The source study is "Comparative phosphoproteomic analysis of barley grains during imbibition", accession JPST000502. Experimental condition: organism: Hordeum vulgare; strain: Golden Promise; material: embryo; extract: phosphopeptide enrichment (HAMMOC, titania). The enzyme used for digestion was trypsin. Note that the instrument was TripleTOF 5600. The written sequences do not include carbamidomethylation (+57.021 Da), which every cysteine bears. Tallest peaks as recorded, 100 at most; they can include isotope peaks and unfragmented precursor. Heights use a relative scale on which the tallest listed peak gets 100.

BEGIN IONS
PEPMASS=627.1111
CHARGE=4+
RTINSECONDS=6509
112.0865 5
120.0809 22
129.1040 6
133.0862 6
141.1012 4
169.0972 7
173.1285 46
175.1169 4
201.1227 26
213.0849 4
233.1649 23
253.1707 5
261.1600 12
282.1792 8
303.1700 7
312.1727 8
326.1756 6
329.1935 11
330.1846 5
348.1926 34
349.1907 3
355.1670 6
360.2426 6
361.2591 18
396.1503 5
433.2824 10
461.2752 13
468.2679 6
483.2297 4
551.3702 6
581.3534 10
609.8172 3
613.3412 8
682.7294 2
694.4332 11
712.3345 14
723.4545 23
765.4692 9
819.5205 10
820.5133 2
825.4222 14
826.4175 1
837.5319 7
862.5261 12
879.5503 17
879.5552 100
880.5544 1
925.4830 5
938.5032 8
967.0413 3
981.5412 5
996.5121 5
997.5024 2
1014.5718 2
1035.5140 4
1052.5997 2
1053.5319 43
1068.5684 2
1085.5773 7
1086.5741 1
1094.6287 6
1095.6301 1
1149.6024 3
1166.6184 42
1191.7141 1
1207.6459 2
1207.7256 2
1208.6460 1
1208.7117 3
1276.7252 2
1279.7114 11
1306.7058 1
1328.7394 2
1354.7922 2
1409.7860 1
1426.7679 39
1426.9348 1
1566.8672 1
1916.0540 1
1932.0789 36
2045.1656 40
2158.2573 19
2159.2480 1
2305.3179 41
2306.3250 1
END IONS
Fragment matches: y1 +R (175.1169) | y3 +PG (329.1935) | y8 (879.5503) | y18 (1932.0789) | y19 +I (2045.1656) | y20 +I (2158.2573) | y21 +F (2305.3179) | b2 +TV (201.1227) | b3 +F (348.1926) | b4 +I (461.2752) | y4-17 (468.2679) | y5-17 (581.3534) | y6-17 (694.4332) | y7-17 (765.4692) | y8-17 (862.5261) | y19-17^2 (1014.5718) | b3-18 (330.1846) | a2 (173.1285) | a4 (433.2824) | int. PA-28 (141.1012) | int. PA (169.0972) | int. PD (213.0849) | int. FI-28 (233.1649) | int. FI (261.1600) | int. PAL (282.1792) | int. NRPD (483.2297) | int. PALLR (551.3702) | R-17 immonium (112.0865) | F immonium (120.0809) | y8+i (880.5544) | y20+i (2159.2480) | y21+i (2306.3250)
Match: TVFIIGATNRPDIIDPALLRPGR
Assignment confidence: probable
Chemical formula: C113H189N33O31
Theoretical neutral mass: 2504.4227 Da
Mass error: -3.0 ppm
Share of listed intensity explained: 49%
Backbone bonds with an ion: 7 of 22
Observed mass: 2504.415 Da